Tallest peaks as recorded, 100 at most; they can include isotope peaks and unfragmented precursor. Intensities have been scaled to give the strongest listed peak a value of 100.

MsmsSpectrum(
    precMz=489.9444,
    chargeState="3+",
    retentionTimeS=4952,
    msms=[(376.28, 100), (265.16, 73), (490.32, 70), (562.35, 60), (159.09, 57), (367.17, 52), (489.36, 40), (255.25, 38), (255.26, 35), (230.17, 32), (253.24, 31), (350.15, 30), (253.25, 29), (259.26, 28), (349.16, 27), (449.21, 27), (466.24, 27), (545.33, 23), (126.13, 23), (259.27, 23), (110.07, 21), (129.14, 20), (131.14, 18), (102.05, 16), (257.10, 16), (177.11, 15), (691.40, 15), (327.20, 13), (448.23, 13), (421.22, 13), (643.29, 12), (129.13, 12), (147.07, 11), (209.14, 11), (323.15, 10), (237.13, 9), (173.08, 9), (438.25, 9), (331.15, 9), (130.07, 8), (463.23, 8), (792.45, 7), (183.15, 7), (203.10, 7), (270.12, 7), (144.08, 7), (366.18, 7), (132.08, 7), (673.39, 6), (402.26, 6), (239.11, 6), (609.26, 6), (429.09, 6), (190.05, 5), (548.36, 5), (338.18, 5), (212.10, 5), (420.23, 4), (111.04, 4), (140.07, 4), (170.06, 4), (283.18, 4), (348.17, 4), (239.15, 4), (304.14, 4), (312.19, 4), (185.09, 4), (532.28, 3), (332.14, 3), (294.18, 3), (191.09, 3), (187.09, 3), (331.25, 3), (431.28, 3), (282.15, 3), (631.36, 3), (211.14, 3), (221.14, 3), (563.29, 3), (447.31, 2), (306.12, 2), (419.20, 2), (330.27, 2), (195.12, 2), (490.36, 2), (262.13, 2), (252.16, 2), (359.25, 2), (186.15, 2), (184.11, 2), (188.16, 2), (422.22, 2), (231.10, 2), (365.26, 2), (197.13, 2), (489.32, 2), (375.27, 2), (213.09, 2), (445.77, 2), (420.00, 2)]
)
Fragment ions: 376.28 is y1, 562.35 is y2, 691.40 is y3, 792.45 is y4, 367.17 is b3, 466.24 is b4, 563.29 is b5, 282.15 is b5²⁺, 359.25 is y1-NH3, 545.33 is y2-NH3, 673.39 is y3-H2O, 212.10 is b2-H2O, 213.09 is b2-NH3, 349.16 is b3-H2O, 350.15 is b3-NH3, 448.23 is b4-H2O, 449.21 is b4-NH3, 438.25 is a4, 183.15 is internal PL-CO, 197.13 is internal VP, 203.10 is internal TE-CO, 209.14 is internal HV-CO, 211.14 is internal PL, 231.10 is internal TE, 237.13 is internal HV, 239.11 is internal TH, 294.18 is internal PLT-H2O, 312.19 is internal PLT, 338.18 is internal THV, 102.05 is immonium E, 110.07 is immonium H, 159.09 is immonium W, 230.17 is intact tag, 126.13 is reporter, 129.13 is reporter, 129.14 is reporter, 131.14 is reporter
Assignment: QTHVPLTEWK[TMT6plex]
Match confidence: 0.99
Runners-up: none found
Modifications: a TMT 6/10/11-plex tag on K10 | Calculated monoisotopic mass: 1466.8085 Da | Precursor mass error: +2.0 ppm | Precursor neutral mass: 1466.811 Da

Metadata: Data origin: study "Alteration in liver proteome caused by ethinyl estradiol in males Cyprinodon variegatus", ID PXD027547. Sample species: Cyprinodon variegatus. Experimental condition: run type: fraction series; material: liver; sex: male; TMT mix: 5 ethinyl estradiol 100 ng/L pools and 5 solvent control (DMSO) pools; time: 7 days exposure. Cleaved with trypsin. Spectra were acquired on LTQ Orbitrap Elite.